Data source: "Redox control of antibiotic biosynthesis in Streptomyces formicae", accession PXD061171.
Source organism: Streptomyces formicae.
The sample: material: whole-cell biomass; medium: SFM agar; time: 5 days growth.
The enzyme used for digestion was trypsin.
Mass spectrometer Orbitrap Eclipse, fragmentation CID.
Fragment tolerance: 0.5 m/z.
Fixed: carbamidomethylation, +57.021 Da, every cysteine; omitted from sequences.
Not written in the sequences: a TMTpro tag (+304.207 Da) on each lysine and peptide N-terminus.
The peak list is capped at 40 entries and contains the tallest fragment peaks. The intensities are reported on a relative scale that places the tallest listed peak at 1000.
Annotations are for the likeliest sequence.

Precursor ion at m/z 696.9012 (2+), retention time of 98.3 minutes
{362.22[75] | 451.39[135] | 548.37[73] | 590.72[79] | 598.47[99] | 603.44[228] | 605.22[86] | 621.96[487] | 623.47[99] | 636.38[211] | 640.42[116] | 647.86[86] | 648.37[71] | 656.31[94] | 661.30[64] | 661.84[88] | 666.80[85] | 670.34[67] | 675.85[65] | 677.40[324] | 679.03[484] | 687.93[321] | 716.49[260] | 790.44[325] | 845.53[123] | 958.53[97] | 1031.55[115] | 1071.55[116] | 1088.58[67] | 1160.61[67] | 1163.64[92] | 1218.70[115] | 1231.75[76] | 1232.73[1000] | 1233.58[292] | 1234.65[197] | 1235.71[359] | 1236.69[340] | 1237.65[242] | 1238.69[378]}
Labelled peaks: y5 at 603.44, y6 at 716.49, y7 at 845.53, y8 at 1031.55, b1 at 362.22, b2 at 548.37, b3 at 677.40, b4 at 790.44, b6 at 958.53, b7 at 1071.55, b8 at 1218.70, parent-H2O++ at 687.93
First choice: GWELPALFR - very strong
Modifications: only the fixed ones | Calculated monoisotopic mass: 1391.7886 Da | Mass error: -0.5 ppm | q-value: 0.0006 | Organism: Streptomyces formicae | Neutral mass: 1391.788 Da | Order taken from the database: P5-A6